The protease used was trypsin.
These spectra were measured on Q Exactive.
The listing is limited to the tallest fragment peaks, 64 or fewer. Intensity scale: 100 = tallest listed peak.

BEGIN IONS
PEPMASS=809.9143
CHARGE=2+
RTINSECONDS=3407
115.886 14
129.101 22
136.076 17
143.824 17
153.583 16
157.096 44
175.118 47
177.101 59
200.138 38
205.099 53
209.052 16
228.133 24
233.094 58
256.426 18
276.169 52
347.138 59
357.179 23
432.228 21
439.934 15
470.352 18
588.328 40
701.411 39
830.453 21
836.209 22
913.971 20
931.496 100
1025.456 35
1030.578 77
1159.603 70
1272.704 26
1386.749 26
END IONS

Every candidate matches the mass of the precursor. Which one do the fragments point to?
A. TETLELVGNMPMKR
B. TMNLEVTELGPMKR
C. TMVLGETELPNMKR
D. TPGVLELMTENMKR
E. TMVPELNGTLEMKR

Answer: B
Matched ions (b and y): 1 for A, 11 for B, 3 for C, 1 for D and 3 for E.

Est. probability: 0.99
Interpreted peaks:
* 175.118 = y1
* 588.328 = y5
* 701.411 = y6
* 830.453 = y7
* 931.496 = y8
* 1030.578 = y9
* 1159.603 = y10
* 1272.704 = y11
* 1386.749 = y12
* 233.094 = b2
* 347.138 = b3
* 205.099 = a2
* 200.138 = int(NL-28)
* 228.133 = int(NL)
* 357.179 = int(NLE)